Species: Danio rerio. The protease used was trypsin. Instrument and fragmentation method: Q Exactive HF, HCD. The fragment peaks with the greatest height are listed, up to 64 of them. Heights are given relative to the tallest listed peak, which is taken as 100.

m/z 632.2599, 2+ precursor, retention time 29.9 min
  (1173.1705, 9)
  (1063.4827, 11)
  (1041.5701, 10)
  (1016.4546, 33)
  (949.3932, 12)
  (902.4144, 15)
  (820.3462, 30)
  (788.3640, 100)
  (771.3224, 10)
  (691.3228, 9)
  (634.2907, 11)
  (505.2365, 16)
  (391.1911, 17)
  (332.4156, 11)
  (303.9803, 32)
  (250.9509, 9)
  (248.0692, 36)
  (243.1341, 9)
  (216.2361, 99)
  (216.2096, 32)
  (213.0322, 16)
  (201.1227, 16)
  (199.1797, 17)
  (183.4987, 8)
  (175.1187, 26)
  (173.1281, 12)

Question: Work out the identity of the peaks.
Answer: 175.1187 = y1, 248.0692 = b2, 391.1911 = y3, 505.2365 = y4, 691.3228 = y5, 788.3640 = y6, 902.4144 = y7, 1016.4546 = y8

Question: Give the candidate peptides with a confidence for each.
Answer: SC[+57.0215]NNPWNTDR, 0.99

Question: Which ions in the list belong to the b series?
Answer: b2.